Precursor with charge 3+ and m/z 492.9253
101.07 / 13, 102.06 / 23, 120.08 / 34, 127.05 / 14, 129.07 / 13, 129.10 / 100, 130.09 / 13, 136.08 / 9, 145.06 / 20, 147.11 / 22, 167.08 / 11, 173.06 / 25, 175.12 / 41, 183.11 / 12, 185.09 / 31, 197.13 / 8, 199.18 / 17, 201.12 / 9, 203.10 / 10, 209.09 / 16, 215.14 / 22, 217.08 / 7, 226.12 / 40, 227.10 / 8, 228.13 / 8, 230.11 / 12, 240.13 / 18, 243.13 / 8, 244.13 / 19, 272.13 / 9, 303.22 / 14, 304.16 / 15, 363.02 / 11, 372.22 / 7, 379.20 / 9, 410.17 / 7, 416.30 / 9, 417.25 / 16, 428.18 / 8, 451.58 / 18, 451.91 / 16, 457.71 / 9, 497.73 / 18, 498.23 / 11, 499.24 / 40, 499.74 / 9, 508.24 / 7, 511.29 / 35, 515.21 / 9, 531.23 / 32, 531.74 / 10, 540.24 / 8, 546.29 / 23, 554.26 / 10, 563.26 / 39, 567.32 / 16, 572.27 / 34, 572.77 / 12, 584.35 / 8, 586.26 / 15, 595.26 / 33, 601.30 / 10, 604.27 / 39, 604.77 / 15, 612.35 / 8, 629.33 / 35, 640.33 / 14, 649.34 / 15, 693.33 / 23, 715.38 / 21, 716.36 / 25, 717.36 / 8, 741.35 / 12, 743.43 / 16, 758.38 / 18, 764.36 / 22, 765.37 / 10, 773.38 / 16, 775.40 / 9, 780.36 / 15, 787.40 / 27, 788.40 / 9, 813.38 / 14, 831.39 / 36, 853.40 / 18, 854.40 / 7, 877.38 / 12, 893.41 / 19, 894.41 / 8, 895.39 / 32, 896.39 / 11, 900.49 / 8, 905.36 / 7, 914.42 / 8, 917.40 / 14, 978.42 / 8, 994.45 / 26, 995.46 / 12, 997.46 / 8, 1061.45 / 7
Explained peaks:
a1: 101.07
Y immonium: 136.08
y1: 175.12
b2 or b4^2: 230.11
y2: 304.16
y3: 417.25
y7^2: 428.18
b9^2: 531.23
y9^2: 567.32
b5-H2O: 604.27
y5-NH3: 612.35
y5: 629.33
Assignment: KTNN(+0.98)YLLN(+0.98)PLER
Probability correct: 50%
Other contenders: KTN(+0.98)NYLLN(+0.98)PLER (40%)

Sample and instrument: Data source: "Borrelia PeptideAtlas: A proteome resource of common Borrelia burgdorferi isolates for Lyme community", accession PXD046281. The sample material stems from Borreliella burgdorferi. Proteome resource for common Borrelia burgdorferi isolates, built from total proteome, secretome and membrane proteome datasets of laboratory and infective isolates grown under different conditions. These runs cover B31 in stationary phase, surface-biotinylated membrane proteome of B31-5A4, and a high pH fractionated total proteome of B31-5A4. Fragment tolerance: 0.5 m/z.